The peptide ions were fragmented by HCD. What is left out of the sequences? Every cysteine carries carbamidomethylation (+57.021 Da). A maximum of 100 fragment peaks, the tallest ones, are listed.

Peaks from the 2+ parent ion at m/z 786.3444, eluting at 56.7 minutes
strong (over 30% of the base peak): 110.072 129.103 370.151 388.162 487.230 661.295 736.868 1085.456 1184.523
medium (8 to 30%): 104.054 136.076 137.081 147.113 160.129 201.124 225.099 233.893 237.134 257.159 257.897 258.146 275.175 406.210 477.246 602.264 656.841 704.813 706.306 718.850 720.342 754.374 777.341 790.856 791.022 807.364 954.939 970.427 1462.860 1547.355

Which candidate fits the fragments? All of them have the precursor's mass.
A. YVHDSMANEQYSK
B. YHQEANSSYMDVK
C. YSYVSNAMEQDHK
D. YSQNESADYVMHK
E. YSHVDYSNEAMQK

Candidate E: YSHVDYSNEAMQK.

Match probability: 99%
Fragment matches:
m/z 104.05: imm M
m/z 110.07: imm H
m/z 129.10: y1-H2O
m/z 136.08: imm Y
m/z 147.11: y1
m/z 225.10: internal-SH
m/z 237.13: internal-HV
m/z 257.16: y2-H2O
m/z 258.15: y2-NH3
m/z 275.18: y2
m/z 370.15: b3-H2O
m/z 388.16: b3
m/z 406.21: y3
m/z 477.25: y4
m/z 487.23: b4
m/z 602.26: b5
m/z 661.30: y11^2+
m/z 704.81: y12^2+
m/z 720.34: y6
m/z 777.34: parent-H2O^2+
m/z 807.36: y7
m/z 970.43: y8
m/z 1085.46: y9
m/z 1184.52: y10